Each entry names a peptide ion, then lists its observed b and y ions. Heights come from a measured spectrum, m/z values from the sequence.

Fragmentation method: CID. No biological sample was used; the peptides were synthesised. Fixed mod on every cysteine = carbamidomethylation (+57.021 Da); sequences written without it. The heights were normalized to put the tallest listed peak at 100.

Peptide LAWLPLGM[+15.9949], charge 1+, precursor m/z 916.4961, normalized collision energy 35
371.208	2	b3
433.212	100	y4
484.292	4	b4
546.296	17	y5
581.345	4	b5
694.429	12	b6
732.375	14	y6
751.450	17	b7

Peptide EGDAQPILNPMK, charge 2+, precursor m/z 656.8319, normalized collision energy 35
302.098	1	b3
373.135	2	b4
375.206	10	y3
489.249	16	y4
501.194	19	b5
602.333	7	y5
711.331	3	b7
715.417	2	y6
812.470	100	y7
824.415	6	b8
938.458	4	b9
940.528	7	y8
1011.566	3	y9
1166.551	1	b11

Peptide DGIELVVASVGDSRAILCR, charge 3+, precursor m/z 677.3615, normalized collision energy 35
286.140	7	b3
415.182	6	b4
438.248	5	y7 2+
448.234	4	y3
495.761	10	y8 2+
524.272	15	y9 2+
528.266	12	b5
561.318	4	y4
573.806	12	y10 2+
617.322	24	y11 2+
627.335	16	b6
632.355	5	y5
652.841	16	y12 2+
699.865	2	b14 2+
702.375	58	y13 2+
726.403	7	b7
735.383	4	b15 2+
751.909	62	y14 2+
791.925	4	b16 2+
797.440	11	b8
808.451	38	y15 2+
872.972	100	y16 2+
875.488	2	y7
884.472	5	b9
928.483	2	b18 2+
929.514	4	y17 2+
1040.562	3	b11

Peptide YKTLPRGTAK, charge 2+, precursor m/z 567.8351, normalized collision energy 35
292.166	36	b2
376.219	4	y4
393.213	10	b3
422.256	4	y8 2+
486.303	16	y9 2+
494.782	10	b9 2+
506.297	11	b4
532.320	4	y5
629.373	51	y6
742.457	26	y7
759.451	1	b6
843.505	100	y8
917.520	3	b8
988.557	8	b9